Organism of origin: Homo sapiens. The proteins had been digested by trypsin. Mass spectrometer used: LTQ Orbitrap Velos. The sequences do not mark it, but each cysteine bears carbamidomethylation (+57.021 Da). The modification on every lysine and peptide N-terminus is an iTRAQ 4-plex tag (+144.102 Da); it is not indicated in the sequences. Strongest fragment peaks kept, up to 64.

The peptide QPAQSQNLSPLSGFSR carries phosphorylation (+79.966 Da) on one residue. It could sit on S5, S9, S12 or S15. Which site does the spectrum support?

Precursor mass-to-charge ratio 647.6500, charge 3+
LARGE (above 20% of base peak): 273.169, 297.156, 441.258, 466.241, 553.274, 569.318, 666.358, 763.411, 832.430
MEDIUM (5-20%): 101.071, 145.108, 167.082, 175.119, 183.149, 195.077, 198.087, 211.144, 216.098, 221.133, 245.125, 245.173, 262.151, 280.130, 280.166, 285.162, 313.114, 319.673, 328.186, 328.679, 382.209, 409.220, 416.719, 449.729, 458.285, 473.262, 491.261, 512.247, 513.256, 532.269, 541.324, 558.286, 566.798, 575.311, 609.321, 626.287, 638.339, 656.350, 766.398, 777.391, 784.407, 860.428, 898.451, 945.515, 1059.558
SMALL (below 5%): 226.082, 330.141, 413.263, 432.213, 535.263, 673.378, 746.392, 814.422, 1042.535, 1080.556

The modification sits at S9, so the peptide is QPAQSQNLS(+79.97)PLSGFSR. Compatible with y5 at 553.274, y6 at 666.358 and y7 at 763.411: S9. Not compatible: S12. ion(s): b5 at 656.350, b6 at 784.407 and b7 at 898.451 | fits: S9 | does not fit: S5. It is S9, and not S15, that fits y5 at 553.274, y6 at 666.358 and y7 at 763.411.

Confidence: firm, 99%
Assigned peaks:
immonium Q: 101.07
cleaved tag: 145.11
y1: 175.12
internal PL-CO: 183.15
internal QS-H2O: 198.09
internal PL: 211.14
internal QS: 216.10
y2-NH3: 245.13
a1: 245.17
y2: 262.15
b1: 273.17
internal PAQ: 297.16
internal SQN: 330.14
y7^2: 382.21
y3: 409.22
a3: 413.26
y8-H3PO4^2: 416.72
b3: 441.26
y4: 466.24
y9-H3PO4^2: 473.26
internal PAQSQ: 512.25
y5-H2O: 535.26
a4: 541.32
y5: 553.27
b4: 569.32
internal PAQSQN: 626.29
b5-H2O: 638.34
b5: 656.35
y6: 666.36
y7: 763.41
b6-H2O: 766.40
b6: 784.41
y8-H3PO4: 832.43
b7: 898.45
y9-H3PO4: 945.52
y10-H3PO4: 1059.56
b9-H3PO4: 1080.56